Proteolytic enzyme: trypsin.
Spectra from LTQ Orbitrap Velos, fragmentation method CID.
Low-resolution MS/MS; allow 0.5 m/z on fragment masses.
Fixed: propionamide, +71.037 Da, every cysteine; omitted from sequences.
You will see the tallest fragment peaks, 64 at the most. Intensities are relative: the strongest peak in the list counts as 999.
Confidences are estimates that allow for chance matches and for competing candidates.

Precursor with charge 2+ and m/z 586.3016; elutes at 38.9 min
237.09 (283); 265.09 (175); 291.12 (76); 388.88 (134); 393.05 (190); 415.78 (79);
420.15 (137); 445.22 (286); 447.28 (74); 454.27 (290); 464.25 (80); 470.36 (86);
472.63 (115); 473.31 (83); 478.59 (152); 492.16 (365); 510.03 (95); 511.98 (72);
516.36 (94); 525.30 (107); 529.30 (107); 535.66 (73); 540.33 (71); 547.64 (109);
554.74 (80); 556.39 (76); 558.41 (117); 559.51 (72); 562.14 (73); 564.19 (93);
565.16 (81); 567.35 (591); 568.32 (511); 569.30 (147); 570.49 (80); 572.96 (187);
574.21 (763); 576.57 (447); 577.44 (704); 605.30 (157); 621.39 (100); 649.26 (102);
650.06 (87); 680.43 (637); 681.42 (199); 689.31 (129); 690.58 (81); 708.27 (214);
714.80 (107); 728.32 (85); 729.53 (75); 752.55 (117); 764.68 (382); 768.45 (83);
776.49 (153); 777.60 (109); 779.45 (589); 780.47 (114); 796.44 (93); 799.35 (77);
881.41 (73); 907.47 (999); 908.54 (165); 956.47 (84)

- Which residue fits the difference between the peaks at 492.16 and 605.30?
  The observed gap, 113.14, agrees with the residue mass of leucine or isoleucine (L/I), 113.08.

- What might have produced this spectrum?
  {"TYQVIFEGSK": 0.99}

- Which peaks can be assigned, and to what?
  291.12 (y3 +GSK), 420.15 (y4 +E), 567.35 (y5 +F), 680.43 (y6 +I), 779.45 (y7 +V), 907.47 (y8 +Q), 454.27 (y8²⁺), 535.66 (y9²⁺ +Y), 265.09 (b2 +TY), 393.05 (b3 +Q), 492.16 (b4 +V), 605.30 (b5 +I), 881.41 (b7 +FE), 237.09 (a2), 464.25 (a4), 577.44 (precursor-H2O²⁺), 681.42 (y6+i), 780.47 (y7+i), 908.54 (y8+i)

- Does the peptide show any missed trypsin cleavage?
  It has none.

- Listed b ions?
  b2, b3, b4, b5 and b7.

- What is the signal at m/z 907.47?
  It is y8 at m/z 907.47: the last 8 residues (QVIFEGSK), charge 1+.